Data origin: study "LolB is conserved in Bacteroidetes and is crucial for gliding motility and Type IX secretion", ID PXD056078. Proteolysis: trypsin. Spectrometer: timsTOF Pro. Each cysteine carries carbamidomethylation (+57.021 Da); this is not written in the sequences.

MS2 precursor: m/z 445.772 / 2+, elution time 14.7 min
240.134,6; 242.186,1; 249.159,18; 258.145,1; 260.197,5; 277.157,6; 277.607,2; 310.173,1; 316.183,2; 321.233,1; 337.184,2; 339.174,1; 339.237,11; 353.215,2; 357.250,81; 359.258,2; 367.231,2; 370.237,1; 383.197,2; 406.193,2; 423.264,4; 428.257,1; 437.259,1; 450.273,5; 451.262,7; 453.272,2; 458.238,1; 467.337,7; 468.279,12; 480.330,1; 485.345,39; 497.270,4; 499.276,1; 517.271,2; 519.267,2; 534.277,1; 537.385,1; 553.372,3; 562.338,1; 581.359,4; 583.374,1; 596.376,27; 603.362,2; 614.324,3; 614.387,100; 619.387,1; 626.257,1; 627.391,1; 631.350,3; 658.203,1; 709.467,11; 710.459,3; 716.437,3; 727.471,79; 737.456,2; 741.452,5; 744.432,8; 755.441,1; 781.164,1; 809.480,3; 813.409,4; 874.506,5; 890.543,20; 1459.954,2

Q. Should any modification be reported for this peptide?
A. No, nothing to report.

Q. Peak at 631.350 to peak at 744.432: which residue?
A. Observed difference: 113.082. Matching residue: leucine or isoleucine (L/I). Residue mass: 113.084.

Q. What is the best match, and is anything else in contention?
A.
1) YLEKPLK 0.99

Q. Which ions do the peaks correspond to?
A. y5 614.387 | y3 357.250 | y6 727.471 | y4 485.345 | y5-H2O 596.376 | a2 249.159 | internal LEKP 468.279 | y3-H2O 339.237 | y6-H2O 709.467 | b6 744.432 | y4-H2O 467.337 | b2 277.157 | internal EK-H2O 240.134 | y2 260.197 | a6 716.437 | b5 631.350 | b5-NH3 614.324 | b3 406.193 | b4-NH3 517.271 | internal EK 258.145 | y2-H2O 242.186 | prec-NH3^2+ 437.259